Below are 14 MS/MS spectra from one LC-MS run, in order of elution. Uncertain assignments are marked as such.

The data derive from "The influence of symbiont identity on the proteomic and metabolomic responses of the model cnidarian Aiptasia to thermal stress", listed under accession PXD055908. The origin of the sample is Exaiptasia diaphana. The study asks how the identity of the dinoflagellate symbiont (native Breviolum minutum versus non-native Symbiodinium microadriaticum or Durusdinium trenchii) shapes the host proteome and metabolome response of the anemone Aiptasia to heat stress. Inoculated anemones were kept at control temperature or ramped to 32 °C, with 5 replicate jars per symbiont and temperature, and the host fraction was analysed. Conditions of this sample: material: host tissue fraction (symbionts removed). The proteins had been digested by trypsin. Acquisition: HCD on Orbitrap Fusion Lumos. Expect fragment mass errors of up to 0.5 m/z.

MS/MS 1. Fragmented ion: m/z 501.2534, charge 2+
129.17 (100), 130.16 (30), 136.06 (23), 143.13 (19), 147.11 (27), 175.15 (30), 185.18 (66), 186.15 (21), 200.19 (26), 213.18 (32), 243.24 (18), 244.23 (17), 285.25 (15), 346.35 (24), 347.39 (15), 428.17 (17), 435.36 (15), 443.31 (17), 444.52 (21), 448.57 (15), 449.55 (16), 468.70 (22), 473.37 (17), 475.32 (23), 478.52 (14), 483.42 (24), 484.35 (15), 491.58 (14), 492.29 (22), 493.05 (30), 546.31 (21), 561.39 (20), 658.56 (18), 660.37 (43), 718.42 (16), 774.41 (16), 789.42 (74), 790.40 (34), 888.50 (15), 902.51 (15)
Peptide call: VLENAEGNR
Match probability: 99%
Chemical formula: C40H68N14O16
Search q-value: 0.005
Protein match: Stress-70 protein, mitochondrial (A0A913WPM3)
Residues whose order the peaks leave open: G7-N8
Interpreted peaks:
ion	m/z
y1	175.15
a2	185.18
b2	213.18
y3	346.35
y4	475.32
p-H2O(2+)	492.29
y5	546.31
y6	660.37
y7	789.42
y7 13C	790.40
y8	902.51

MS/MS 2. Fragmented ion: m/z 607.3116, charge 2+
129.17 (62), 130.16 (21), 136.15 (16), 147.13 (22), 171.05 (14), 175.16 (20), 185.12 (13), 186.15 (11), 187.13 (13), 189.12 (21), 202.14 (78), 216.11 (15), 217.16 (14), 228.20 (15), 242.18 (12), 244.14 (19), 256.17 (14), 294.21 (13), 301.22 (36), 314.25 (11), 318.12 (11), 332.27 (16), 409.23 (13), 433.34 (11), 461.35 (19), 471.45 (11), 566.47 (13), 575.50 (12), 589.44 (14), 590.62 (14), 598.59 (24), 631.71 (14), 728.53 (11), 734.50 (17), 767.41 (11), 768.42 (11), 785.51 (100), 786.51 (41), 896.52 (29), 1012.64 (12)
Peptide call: SNVQPNIEQGK
Match probability: 98%
Chemical formula: C50H84N16O19
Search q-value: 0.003
Protein match: C2 domain-containing protein (A0A913YG55)
Residues whose order the peaks leave open: S1-N2, P5-I7, Q9-G10
Interpreted peaks:
ion	m/z
y1-H2O	129.17
y1	147.13
b2-NH3	185.12
y2-NH3	187.13
b2	202.14
b3	301.22
y3-H2O	314.25
y3	332.27
y4	461.35
p-H2O(2+)	598.59
y7	785.51
y7 13C	786.51
y8-NH3	896.52
y9	1012.64

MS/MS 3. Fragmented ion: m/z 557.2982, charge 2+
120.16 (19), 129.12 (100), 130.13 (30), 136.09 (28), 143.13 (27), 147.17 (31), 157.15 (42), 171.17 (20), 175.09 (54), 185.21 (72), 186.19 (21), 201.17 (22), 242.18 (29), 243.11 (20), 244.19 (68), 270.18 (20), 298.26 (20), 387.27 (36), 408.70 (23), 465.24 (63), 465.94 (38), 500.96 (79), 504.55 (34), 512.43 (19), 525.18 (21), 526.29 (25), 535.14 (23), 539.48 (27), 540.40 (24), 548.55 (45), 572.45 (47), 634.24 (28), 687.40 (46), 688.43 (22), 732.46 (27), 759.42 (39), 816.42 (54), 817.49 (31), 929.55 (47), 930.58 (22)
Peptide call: IALEDGKPDR
Match probability: 99%
Chemical formula: C47H80N14O17
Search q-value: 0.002
Protein match: Uncharacterized protein (A0A913X2H0)
Residues whose order the peaks leave open: G6-K7, P8-D9
Interpreted peaks:
ion	m/z
a2	157.15
y1	175.09
b2	185.21
a3	270.18
b3	298.26
y3	387.27
y7(2+)	408.70
y8(2+)	465.24
y9(2+)	500.96
p-H2O(2+)	548.55
y5	572.45
y6	687.40
y6 13C	688.43
y7	816.42
y7 13C	817.49
y8	929.55
y8 13C	930.58

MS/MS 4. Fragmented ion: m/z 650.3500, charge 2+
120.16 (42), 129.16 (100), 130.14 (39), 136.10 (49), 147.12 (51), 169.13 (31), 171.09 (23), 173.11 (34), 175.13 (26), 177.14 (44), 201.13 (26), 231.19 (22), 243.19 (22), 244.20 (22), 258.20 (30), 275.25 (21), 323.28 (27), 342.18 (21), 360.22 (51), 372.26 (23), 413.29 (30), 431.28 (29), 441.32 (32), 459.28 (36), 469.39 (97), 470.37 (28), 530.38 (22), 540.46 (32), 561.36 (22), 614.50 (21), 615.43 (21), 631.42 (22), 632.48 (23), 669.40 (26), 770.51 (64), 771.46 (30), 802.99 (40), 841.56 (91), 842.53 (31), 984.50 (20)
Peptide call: [Gln->pyro-Glu]-QFTVATEAPPKK
Match probability: 99%
Chemical formula: C60H94N14O18
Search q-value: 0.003
Protein match: Uncharacterized protein (A0A913XRC4)
Residues whose order the peaks leave open: Q1-T3
Interpreted peaks:
ion	m/z
imm. F	120.16
y1-H2O	129.16
y1	147.12
a2	231.19
y2-NH3	258.20
y2	275.25
b3-H2O	342.18
b3	360.22
y3	372.26
a4	431.28
b4-H2O	441.32
b4	459.28
y4	469.39
y4 13C	470.37
b5	530.38
y5	540.46
b6	631.42
y6	669.40
y7	770.51
y7 13C	771.46
y8	841.56
y8 13C	842.53

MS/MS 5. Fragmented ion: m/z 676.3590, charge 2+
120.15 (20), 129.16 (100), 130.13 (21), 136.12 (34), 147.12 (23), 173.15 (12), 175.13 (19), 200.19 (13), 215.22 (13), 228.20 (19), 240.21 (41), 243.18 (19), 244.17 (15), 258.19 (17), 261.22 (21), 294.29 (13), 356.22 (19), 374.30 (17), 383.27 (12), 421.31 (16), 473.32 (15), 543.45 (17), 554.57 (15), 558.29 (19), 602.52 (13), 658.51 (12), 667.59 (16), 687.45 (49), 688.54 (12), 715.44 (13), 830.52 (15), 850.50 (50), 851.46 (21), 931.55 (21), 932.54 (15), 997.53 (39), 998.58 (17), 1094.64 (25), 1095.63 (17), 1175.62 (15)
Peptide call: EKYTDLEVLNK
Match probability: 98%
Chemical formula: C60H98N14O21
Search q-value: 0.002
Protein match: Histidine kinase/HSP90-like ATPase domain-containing protein (A0A913WZW4)
Residues whose order the peaks leave open: E1-K2
Interpreted peaks:
ion	m/z
y1-H2O	129.16
imm. Y	136.12
y1	147.12
b2-H2O	240.21
y2-H2O	243.18
b2	258.19
y2	261.22
y3-H2O	356.22
y3	374.30
b3	421.31
y4	473.32
y5	602.52
p-H2O(2+)	667.59
y6	715.44
y7	830.52
y8	931.55
y8 13C	932.54
y9	1094.64
y9 13C	1095.63

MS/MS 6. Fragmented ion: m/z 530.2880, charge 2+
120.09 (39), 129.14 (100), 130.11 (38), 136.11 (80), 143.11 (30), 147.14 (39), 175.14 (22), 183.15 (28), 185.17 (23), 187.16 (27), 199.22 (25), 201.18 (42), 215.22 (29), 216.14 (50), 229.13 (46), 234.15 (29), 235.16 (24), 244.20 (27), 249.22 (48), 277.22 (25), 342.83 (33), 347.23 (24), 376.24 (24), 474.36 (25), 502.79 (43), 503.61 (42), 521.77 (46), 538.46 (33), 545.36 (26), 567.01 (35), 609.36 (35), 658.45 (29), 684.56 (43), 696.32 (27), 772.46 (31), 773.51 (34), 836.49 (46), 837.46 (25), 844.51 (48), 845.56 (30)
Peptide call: TNADIDGLIK
Match probability: 90%
Chemical formula: C45H78N12O17
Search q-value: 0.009
Protein match: Dihydrolipoyl dehydrogenase (A0A913XU62)
Residues whose order the peaks leave open: T1-N2, D6-I9
Interpreted peaks:
ion	m/z
y1-H2O	129.14
y1	147.14
b2-NH3	199.22
b2	216.14
y5	545.36
y6	658.45
y7	773.51
y8	844.51
y8 13C	845.56

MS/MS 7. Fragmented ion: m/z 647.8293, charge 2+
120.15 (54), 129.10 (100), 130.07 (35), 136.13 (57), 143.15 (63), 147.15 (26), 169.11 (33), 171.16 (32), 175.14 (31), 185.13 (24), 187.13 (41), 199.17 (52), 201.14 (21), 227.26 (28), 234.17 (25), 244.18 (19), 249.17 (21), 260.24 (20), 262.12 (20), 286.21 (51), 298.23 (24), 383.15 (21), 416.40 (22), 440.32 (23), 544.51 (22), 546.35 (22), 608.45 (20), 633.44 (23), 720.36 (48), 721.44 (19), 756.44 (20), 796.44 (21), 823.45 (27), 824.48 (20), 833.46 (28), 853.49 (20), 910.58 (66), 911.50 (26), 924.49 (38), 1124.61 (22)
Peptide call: GLDVSYEDGVIK
Match probability: 98%
Chemical formula: C57H91N13O21
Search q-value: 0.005
Protein match: Ferric-chelate reductase 1 (A0A913WVH5)
Residues whose order the peaks leave open: G1-L2, Y6-D8, G9-V10
Interpreted peaks:
ion	m/z
y1-H2O	129.10
imm. Y	136.13
a2	143.15
y1	147.15
b2	171.16
y2	260.24
b3	286.21
y4	416.40
y7	823.45
y8	910.58
y8 13C	911.50
y10	1124.61

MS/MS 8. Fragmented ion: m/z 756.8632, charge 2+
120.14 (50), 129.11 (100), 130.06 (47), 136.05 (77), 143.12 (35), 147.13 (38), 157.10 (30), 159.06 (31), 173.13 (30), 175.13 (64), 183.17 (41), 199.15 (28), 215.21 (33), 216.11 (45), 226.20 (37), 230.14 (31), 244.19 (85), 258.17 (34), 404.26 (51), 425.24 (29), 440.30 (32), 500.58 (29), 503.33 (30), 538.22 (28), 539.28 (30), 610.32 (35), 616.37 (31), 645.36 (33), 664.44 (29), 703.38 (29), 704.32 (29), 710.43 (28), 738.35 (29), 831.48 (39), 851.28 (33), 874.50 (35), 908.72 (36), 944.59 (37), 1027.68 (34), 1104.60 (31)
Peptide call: GSYTC[Carbamidomethyl]IQSIVC[Carbamidomethyl]PK
Match probability: 99%
Chemical formula: C64H105N17O21S2
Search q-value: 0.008
Protein match: EGF-like domain-containing protein (A0A913XTW7)
Residues whose order the peaks leave open: G1-T4
Interpreted peaks:
ion	m/z
y1-H2O	129.11
imm. Y	136.05
y1	147.13
y2-H2O	226.20
y2	244.19
y3	404.26
y4	503.33
y5	616.37
b6-H2O	664.44
y6	703.38
y7	831.48
y8	944.59
y9	1104.60

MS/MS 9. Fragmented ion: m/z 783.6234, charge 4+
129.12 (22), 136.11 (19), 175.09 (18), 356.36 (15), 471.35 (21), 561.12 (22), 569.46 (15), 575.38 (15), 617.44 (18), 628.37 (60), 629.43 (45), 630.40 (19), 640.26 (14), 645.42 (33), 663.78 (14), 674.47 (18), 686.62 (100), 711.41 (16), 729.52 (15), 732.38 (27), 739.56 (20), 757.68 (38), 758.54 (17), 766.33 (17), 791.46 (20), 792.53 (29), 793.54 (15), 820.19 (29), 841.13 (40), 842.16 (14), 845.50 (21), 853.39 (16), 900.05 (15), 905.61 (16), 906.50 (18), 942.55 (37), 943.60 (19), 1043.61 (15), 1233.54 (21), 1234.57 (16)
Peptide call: unidentified

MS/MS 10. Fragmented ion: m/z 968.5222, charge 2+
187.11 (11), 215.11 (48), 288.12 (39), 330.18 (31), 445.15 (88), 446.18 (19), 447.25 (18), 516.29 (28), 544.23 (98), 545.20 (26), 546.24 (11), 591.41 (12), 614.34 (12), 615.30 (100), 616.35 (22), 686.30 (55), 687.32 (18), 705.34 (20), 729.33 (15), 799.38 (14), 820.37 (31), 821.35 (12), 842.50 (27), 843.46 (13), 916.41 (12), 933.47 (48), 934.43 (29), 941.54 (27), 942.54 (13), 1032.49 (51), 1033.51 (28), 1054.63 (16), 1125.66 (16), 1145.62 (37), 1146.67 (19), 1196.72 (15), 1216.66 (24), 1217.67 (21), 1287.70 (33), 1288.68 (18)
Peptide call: IGTIYEGSTNIQLNTIAK
Match probability: 45%
Also possible: ADTHTFVNIRQNHLIR via the M+1 peak - 15%
More than one peptide fits the precursor and some of the fragments.
Interpreted peaks, taking the likeliest candidate: no ion series assigned

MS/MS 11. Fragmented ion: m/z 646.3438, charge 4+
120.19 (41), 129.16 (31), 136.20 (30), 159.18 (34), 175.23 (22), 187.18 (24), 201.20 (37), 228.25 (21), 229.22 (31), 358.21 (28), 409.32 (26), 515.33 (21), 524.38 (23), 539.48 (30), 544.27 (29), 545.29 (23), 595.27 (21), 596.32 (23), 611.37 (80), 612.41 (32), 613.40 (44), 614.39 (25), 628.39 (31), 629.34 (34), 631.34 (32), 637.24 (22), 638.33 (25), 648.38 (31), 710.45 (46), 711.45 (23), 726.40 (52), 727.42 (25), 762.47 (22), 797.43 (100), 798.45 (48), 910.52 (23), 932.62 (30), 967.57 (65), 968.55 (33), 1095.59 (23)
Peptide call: not identified

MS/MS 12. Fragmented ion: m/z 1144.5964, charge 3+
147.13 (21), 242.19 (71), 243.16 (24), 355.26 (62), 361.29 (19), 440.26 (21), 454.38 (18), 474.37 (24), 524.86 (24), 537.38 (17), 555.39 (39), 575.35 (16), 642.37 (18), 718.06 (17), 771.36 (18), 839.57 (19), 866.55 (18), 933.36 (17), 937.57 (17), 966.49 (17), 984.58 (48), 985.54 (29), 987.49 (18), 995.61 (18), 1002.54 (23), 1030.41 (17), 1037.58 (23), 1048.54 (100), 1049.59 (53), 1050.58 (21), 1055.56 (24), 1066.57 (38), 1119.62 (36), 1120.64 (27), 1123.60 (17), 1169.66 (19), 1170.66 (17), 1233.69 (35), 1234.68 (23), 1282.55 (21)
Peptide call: LQLVTPTLQTTSSGELESLSLNAPNM[Oxidation]DTLTIK
Match probability: 90%
Chemical formula: C147H251N37O54S
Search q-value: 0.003
Protein match: MOSC domain-containing protein (A0A913WW23)
Residues whose order the peaks leave open: L1-Q2, P6-L8, Q9-S12, S13-L21, P24-D27, T30-I31
Interpreted peaks:
ion	m/z
y1	147.13
b2	242.19
b3	355.26
y3	361.29
b4	454.38
y4	474.37
y9(2+)	524.86
b5-H2O	537.38
b5	555.39
y5	575.35
b12(2+)	642.37
b8	866.55
y9	1048.54
y9 13C	1049.59
y10	1119.62
y10 13C	1120.64
y11	1233.69
y11 13C	1234.68

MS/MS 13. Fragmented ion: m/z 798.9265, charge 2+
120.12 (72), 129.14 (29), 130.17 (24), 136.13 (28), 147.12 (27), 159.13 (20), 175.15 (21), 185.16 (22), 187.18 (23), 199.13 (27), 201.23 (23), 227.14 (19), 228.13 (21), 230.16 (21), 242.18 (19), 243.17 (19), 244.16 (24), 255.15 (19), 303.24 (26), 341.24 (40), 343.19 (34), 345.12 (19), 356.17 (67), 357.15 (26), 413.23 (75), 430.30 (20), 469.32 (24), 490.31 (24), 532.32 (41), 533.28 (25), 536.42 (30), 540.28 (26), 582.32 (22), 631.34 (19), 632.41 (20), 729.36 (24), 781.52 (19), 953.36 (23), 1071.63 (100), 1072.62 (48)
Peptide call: [Gln->pyro-Glu]-QLMGLPENQIFPVK
Match probability: 90%
Chemical formula: C74H117N17O20S
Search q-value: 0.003
Protein match: Interferon-induced protein 44-like (A0A913Y6C7)
Residues whose order the peaks leave open: Q1-M3, P6-I10, P12-V13
Interpreted peaks:
ion	m/z
imm. F	120.12
y1-H2O	129.14
y1	147.12
y2-H2O	228.13
y3	343.19
b3	356.17
b4	413.23
y4	490.31
y9(2+)	536.42
y9	1071.63
y9 13C	1072.62

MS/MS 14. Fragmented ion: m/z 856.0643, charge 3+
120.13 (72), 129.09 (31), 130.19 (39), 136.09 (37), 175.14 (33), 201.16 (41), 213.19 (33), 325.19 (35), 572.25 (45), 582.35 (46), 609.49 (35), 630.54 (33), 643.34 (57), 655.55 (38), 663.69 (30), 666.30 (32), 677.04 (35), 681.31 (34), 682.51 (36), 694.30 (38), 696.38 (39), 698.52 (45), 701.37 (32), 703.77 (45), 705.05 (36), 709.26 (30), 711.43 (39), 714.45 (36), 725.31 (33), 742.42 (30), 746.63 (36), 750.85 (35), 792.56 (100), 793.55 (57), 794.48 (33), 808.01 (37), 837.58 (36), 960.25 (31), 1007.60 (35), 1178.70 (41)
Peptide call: unassigned